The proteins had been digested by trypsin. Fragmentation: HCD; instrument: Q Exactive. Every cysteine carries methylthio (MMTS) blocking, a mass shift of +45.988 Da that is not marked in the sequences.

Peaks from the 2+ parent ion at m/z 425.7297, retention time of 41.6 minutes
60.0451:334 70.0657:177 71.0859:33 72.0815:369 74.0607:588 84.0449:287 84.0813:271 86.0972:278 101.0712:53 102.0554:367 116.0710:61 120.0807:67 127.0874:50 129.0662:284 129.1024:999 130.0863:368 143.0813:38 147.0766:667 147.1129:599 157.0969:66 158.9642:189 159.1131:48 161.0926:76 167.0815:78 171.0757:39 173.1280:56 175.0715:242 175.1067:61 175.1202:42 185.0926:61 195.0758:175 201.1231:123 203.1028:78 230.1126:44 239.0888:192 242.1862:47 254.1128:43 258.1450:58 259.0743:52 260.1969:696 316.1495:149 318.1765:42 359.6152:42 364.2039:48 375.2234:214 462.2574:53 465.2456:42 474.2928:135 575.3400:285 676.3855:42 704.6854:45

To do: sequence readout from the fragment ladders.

The precursor, m/z 425.7297 with charge state 2+, has neutral mass 849.445 Da.

y series from the C-terminal end, starting value H2O + H+ (19.018):
y1 147.1129: +128.0951 = K
y2 260.1969: +113.0840 = L/I
y3 375.2234: +115.0265 = D
y4 462.2574: +87.0340 = S
y5 575.3400: +113.0826 = L/I
The last y ion falls 275.11 short of MH+, which corresponds to tentatively F + Q, or K + M(+15.99), or M(+15.99) + Q, order unknown

From these steps alone: {275.11}LSDLK. Mass does not tell L from I, so L stands for either.

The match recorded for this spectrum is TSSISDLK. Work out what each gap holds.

275.11: TSS, 275.112 by calculation
The peptide's calculated mass is 849.444 Da.

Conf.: 98%
Peak annotations:
60.0451 → imm(S)
74.0607 → a1
84.0813 → imm(K-17)
86.0972 → imm(L/I)
129.1024 → y1-18
130.0863 → y1-17
147.1129 → y1
161.0926 → a2
171.0757 → b2-18
242.1862 → y2-18
260.1969 → y2
316.1495 → ISD internal
375.2234 → y3
462.2574 → y4
575.3400 → y5